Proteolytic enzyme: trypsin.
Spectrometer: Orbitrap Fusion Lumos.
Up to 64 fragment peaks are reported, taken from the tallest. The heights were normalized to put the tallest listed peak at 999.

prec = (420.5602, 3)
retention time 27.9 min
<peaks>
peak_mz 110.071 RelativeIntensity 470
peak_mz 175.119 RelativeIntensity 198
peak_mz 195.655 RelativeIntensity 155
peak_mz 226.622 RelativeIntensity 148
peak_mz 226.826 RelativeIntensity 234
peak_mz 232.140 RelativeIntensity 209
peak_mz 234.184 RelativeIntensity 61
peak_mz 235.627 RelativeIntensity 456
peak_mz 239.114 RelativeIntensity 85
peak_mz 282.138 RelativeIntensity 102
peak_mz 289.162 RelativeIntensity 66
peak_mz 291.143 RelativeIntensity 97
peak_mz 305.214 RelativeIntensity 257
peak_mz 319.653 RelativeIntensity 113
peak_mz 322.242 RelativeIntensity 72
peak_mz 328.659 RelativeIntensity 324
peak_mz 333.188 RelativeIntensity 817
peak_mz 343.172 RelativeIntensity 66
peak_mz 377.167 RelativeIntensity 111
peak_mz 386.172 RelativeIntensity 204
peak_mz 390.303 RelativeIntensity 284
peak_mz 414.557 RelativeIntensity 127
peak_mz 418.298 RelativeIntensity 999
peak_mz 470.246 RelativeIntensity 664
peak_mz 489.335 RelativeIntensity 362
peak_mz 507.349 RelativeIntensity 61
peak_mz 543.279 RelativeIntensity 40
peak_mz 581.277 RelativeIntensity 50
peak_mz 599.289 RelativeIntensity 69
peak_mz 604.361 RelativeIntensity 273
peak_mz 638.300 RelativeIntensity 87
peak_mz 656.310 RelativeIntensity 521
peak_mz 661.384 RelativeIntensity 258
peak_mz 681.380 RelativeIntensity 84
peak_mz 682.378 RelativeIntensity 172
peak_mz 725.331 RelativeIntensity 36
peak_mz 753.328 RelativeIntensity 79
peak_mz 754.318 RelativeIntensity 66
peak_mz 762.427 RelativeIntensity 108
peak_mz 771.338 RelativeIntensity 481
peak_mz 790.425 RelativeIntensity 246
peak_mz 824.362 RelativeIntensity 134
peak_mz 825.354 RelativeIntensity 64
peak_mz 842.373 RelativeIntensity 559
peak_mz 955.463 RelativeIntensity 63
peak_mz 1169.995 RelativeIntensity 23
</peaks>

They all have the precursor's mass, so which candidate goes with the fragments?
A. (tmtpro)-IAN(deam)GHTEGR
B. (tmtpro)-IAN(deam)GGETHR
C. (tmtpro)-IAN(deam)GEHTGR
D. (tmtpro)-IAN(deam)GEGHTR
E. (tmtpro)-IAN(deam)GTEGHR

Answer: C
Matches (b and y ions) = 13 for A, 12 for B, 17 for C, 15 for D and 13 for E.

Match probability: 0.99
Annotated peaks:
mz,ion
175.119,y1+ +R
232.140,y2+ +G
333.188,y3+ +T
470.246,y4+ +H
235.627,y4++
599.289,y5+ +E
656.310,y6+ +G
328.659,y6++
771.338,y7+ +N(deam)
386.172,y7++
842.373,y8+ +A
418.298,b1+ +(tmtpro)-I
489.335,b2+ +A
604.361,b3+ +N(deam)
661.384,b4+ +G
790.425,b5+ +E
543.279,b8++ +HTG
226.622,y4-H2O++
581.277,y5-H2O+
291.143,y5-H2O++
638.300,y6-H2O+
319.653,y6-H2O++
753.328,y7-H2O+
754.318,y7-NH3+
377.167,y7-H2O++
824.362,y8-H2O+
825.354,y8-NH3+
390.303,a1+
762.427,a5+
414.557,precursor-H2O+++
239.114,internal-HT
110.071,imm(H)
305.214,intact tag